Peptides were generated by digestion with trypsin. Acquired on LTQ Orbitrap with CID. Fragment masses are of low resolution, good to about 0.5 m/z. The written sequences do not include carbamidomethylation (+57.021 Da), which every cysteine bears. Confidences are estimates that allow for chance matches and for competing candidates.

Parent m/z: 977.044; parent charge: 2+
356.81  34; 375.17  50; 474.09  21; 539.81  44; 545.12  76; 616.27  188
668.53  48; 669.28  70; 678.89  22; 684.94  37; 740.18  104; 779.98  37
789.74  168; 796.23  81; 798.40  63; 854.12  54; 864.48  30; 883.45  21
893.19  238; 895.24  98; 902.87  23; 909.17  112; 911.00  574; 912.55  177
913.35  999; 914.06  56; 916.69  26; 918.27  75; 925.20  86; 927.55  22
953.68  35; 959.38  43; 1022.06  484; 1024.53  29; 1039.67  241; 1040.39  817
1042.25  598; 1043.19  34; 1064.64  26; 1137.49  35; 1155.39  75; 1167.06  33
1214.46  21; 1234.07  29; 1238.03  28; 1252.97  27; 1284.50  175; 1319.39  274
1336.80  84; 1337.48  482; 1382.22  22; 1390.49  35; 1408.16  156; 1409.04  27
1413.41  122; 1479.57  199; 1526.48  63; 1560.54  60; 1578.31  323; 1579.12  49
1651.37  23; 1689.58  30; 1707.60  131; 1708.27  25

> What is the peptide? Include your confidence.
LLSILEEIEPTVAAVEQV
Estimated confidence: 0.99

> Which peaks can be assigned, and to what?
y9 (913.35), b9 (1040.39), y10 (1042.25), b12 (1337.48), b12-18 (1319.39), b8-18 (893.19), b14 (1479.57), y6 (616.27), y12 (1284.50), b16 (1707.60), y13 (1413.41), y9-18 (895.24), y5 (545.12), y11 (1155.39), b6 (669.28), y14 (1526.48), b15-18 (1560.54), y3 (375.17), b13-18 (1390.49), y10 iso1 (1043.19), b16-18 (1689.58), y4 (474.09), a8 (883.45)

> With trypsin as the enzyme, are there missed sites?
No missed sites.

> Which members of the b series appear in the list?
b6, b9, b12, b14 and b16.

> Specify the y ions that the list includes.
y3, y4, y5, y6, y9, y10, y11, y12, y13 and y14.